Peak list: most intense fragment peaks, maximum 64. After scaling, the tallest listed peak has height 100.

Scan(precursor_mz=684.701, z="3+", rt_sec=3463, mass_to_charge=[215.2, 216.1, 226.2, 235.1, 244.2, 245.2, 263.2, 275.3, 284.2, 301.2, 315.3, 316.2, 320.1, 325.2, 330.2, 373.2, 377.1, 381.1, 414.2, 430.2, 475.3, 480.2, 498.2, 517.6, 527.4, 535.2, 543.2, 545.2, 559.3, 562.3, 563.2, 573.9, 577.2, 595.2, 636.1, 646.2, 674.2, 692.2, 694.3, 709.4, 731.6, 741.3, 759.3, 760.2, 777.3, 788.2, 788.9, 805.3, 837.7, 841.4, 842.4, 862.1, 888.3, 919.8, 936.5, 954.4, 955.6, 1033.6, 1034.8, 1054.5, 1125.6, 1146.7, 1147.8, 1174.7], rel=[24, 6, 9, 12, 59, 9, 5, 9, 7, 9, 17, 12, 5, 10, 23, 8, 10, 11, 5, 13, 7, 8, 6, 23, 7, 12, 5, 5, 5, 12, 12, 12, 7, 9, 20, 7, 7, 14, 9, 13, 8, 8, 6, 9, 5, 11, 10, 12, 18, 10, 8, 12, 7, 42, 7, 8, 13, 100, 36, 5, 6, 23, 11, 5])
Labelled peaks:
| m/z | ion |
|---|---|
| 275.3 | y2 |
| 475.3 | y4 |
| 562.3 | y5 |
| 709.4 | y6 |
| 936.5 | y8 |
| 1033.6 | y9 |
| 517.6 | y9^2+ |
| 1146.7 | y10 |
| 573.9 | y10^2+ |
| 731.6 | y12^2+ |
| 760.2 | y13^2+ |
| 862.1 | y15^2+ |
| 919.8 | y16^2+ |
| 215.2 | b2 |
| 330.2 | b3 |
| 777.3 | b7 |
| 759.3 | b7-H2O |
| 888.3 | b8-H2O |
| 1034.8 | y9 iso1 |
| 1147.8 | y10 iso1 |
Putative peptide: TIDFGGWELPVQFSSIKK
Probability: 99%
Close rivals: n/a
Modifications: none
Monoisotopic mass: 2051.0728 Da
Explained intensity: 46%
Backbone bonds with an ion: 12 of 17
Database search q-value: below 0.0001
Taxon: Bacillus subtilis
Neutral mass: 2051.081 Da
Stretches of unproven order: T1-I2, F4-G5, V11-Q12, S15-I16

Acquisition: Species: Bacillus subtilis subsp. subtilis NCIB 3610 = ATCC 6051 = DSM 10. Recorded for this sample: strain: NCIB 3610; material: pellicle biofilm cells; time: 28 h. Enzyme used for proteolysis: trypsin. Fragmentation used: HCD. Fragment tolerance: 0.5 m/z.